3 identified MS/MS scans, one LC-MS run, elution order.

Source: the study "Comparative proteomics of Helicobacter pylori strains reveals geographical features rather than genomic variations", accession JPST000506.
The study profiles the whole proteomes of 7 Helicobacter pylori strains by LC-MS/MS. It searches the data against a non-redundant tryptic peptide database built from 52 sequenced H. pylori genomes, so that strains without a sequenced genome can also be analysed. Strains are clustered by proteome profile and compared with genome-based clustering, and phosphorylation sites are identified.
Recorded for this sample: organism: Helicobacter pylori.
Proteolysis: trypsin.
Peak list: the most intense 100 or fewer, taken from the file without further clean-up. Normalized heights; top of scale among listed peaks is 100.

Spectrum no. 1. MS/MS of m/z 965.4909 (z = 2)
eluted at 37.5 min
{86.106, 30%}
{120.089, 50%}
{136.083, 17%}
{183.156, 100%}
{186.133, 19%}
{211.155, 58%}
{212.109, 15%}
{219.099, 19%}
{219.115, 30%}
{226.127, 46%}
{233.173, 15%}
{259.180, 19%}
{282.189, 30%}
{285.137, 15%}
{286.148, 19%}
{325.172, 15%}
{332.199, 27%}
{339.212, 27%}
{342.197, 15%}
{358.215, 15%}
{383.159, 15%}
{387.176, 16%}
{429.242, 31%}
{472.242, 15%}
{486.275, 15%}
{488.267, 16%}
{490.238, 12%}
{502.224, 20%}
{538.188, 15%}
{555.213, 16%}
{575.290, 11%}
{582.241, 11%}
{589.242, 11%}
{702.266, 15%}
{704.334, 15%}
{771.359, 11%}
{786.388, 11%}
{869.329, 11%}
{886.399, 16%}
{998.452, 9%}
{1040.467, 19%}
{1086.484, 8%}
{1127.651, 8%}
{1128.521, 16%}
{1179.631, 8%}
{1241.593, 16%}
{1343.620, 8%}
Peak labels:
m/z 219.099: y2 +AE
m/z 429.242: y4 +PI
m/z 332.199: b3 +LAF
m/z 1128.521: b10
m/z 1241.593: b11 +I
m/z 771.359: b7-H2O
m/z 886.399: b8-NH3
Interpretation: LAFLNDDNPQIFIPIAE (prob. 0.90)
Intensity explained: 14%
Cleavages seen: 5 of 16
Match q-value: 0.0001

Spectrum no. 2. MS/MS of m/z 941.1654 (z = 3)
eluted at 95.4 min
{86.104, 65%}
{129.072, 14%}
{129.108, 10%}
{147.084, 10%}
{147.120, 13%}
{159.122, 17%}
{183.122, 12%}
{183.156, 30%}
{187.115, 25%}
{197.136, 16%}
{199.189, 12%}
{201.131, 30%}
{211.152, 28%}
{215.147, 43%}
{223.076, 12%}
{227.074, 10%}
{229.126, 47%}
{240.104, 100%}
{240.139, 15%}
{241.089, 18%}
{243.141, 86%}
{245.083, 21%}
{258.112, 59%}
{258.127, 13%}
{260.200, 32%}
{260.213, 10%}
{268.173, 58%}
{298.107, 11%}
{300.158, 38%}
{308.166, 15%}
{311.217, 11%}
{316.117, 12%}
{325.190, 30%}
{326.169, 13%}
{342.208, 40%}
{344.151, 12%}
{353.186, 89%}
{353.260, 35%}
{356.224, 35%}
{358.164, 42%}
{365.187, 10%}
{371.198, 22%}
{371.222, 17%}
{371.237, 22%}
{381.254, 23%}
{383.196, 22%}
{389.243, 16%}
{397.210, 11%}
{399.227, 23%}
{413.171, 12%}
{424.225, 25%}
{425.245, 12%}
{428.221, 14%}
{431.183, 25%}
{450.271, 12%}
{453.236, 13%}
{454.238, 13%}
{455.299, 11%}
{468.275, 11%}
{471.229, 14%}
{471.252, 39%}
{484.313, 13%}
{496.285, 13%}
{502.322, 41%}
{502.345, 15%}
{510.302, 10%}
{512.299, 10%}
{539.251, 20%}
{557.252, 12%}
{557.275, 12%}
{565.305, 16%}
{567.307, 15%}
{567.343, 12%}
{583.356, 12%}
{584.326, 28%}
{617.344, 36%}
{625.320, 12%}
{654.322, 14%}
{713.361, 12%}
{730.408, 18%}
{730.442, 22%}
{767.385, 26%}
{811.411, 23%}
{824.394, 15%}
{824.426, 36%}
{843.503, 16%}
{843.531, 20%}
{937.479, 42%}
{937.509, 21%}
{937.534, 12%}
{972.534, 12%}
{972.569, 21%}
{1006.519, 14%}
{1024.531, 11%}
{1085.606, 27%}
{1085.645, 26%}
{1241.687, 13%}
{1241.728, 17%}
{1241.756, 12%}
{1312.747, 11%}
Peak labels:
m/z 260.200: y2 +LK
m/z 389.243: y3 +E
m/z 502.322: y4 +L
m/z 617.344: y5 +D
m/z 730.442: y6 +L
m/z 843.531: y7 +L
m/z 972.569: y8 +E
m/z 1085.645: y9 +I
m/z 1241.728: y11 +GV
m/z 1312.747: y12 +A
m/z 258.112: b2 +EQ
m/z 371.198: b3 +I
m/z 557.252: b5 +AD
m/z 654.322: b6 +P
m/z 767.385: b7 +L
m/z 824.426: b8 +G
m/z 937.509: b9 +I
m/z 1024.531: b10 +S
m/z 371.222: y3-H2O
m/z 484.313: y4-H2O
m/z 240.104: b2-H2O
m/z 353.186: b3-H2O
m/z 424.225: b4-H2O
m/z 539.251: b5-H2O
m/z 1006.519: b10-H2O
m/z 298.107: internal EDA-H2O
m/z 300.158: internal IAD
m/z 316.117: internal EDA
m/z 358.164: internal DLE
m/z 381.254: internal PLGI
m/z 383.196: internal DPLG
m/z 397.210: internal IADP
m/z 399.227: internal GVIE
m/z 431.183: internal SVED
m/z 471.252: internal ELLD
Interpretation: EQIADPLGISVEDAAAGVIELLDLELK (prob. 0.99)
Intensity explained: 43%
Cleavages seen: 18 of 26
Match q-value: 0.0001

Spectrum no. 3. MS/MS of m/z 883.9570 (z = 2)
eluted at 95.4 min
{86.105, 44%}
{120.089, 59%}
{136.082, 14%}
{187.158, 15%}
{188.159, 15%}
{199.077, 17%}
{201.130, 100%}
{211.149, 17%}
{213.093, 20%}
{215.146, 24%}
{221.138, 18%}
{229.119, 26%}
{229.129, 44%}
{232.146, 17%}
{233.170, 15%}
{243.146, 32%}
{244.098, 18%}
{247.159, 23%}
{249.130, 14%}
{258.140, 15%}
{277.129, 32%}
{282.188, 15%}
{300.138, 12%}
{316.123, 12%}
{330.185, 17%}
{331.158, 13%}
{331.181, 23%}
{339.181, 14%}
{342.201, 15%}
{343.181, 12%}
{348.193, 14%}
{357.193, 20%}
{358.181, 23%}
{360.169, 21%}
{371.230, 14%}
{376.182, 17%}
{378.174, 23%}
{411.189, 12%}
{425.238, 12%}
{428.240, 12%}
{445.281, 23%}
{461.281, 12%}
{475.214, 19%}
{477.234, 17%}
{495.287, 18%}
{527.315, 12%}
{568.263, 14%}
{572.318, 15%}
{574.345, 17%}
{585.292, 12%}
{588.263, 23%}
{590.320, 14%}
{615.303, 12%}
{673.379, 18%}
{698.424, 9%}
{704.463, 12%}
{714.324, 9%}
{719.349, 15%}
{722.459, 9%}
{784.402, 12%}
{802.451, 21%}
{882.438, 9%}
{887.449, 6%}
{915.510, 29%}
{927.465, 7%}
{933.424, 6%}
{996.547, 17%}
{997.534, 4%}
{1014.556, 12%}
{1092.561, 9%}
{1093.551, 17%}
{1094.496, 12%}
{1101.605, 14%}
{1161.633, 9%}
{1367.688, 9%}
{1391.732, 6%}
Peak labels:
m/z 445.281: y4
m/z 673.379: y6 +VE
m/z 915.510: y8 +IE
m/z 1014.556: y9 +V
m/z 1161.633: y10 +F
m/z 1391.732: y12 +ET
m/z 229.119: b2 +DL
m/z 376.182: b3 +F
m/z 428.240: y4-NH3
m/z 784.402: y7-H2O
m/z 996.547: y9-H2O
m/z 997.534: y9-NH3
m/z 572.318: y10-H2O^2
m/z 358.181: b3-H2O
m/z 588.263: b5-H2O
m/z 348.193: a3
Interpretation: DLFETFVIEVENLAK (prob. 0.90)
Intensity explained: 19%
Cleavages seen: 7 of 14
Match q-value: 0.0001